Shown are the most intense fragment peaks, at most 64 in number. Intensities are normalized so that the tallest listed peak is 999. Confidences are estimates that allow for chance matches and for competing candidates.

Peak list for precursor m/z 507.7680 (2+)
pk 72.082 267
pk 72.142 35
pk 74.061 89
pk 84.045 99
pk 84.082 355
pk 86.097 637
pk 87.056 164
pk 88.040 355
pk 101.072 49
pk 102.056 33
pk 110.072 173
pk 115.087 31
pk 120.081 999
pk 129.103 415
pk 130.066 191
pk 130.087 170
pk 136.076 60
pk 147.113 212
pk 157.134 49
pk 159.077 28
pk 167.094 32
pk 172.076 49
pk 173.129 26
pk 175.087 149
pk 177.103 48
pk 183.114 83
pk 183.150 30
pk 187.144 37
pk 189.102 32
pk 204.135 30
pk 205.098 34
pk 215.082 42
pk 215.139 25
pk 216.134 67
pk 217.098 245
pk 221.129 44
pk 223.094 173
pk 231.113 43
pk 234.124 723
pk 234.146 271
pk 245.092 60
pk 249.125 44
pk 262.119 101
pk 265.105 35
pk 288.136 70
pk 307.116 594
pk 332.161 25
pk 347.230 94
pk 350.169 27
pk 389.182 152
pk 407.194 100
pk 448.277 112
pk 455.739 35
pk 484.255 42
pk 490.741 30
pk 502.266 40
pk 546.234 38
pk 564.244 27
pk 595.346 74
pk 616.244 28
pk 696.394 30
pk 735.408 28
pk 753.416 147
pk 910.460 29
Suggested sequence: NFGTFTISK (99%)
Modifications: none
Molecular formula: C47H71N11O14
Calculated monoisotopic mass: 1013.5182 Da
Precursor error: +3.2 ppm
Backbone bonds with an ion: 7 of 8
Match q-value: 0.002
Protein match: HU, DNA-binding transcriptional regulator, beta subunit (hupB, A0A0K2G735)
Protein positions: 46-54
Organism: Nitrospira moscoviensis
Measured neutral mass: 1013.521 Da
Marked peaks: {"imm. T": 74.061, "imm. K-NH3": 84.082, "imm. L/I": 86.097, "a1": 87.056, "imm. F": 120.081, "y1-H2O": 129.103, "y1-NH3": 130.087, "y1": 147.113, "internal GT": 159.077, "internal FG-CO": 177.103, "internal TI-CO": 187.144, "internal FG": 205.098, "internal TI": 215.139, "y2-H2O": 216.134, "internal TF-CO": 221.129, "internal TF-H2O": 231.113, "a2": 234.124, "y2": 234.146, "b2-NH3": 245.092, "internal TF": 249.125, "b2": 262.119, "internal TFT-H2O": 332.161, "y3": 347.230, "internal TFT": 350.169, "internal GTFT": 407.194, "y4": 448.277, "y5": 595.346, "y6": 696.394, "y7-H2O": 735.408, "y7": 753.416}

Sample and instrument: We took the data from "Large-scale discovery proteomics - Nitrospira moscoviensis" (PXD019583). The origin of the sample is Nitrospira moscoviensis. Conditions of this sample: strain: M-1; genome: NZ_CP011801.1; material: cells; medium: NOB mineral salts medium with nitrite; setting: membrane bioreactor, steady state; extract: membrane protein fraction (DDM solubilised). The digesting enzyme was trypsin. MS/MS acquired on Q Exactive.